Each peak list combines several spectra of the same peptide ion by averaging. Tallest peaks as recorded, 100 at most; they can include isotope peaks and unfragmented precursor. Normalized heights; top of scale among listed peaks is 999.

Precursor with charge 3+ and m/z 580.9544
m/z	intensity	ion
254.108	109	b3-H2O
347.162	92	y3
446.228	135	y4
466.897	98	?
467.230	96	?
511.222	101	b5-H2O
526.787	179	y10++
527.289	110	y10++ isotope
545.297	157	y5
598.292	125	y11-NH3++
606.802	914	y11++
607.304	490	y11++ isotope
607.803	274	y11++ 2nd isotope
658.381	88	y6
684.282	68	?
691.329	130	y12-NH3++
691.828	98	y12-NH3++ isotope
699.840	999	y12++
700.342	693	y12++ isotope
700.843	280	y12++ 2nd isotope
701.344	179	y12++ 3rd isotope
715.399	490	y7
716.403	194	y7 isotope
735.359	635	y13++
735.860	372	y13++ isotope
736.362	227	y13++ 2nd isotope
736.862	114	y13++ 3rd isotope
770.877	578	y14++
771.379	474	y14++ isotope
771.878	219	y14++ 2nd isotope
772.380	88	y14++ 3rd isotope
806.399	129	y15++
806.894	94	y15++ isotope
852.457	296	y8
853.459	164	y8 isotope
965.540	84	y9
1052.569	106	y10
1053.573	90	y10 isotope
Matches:
* EAAAWC[Carbamidomethyl]SLHGLVVGDR: almost certain, 99%
PTMs: carbamidomethylation on C6 | Molecular formula: C75H117N23O23S | Calculated mass: 1739.8413 Da | Explained intensity: 97% | Order taken from the database: G14-R16

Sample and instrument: The origin of the sample is Zea mays. Fragmentation was done with CID.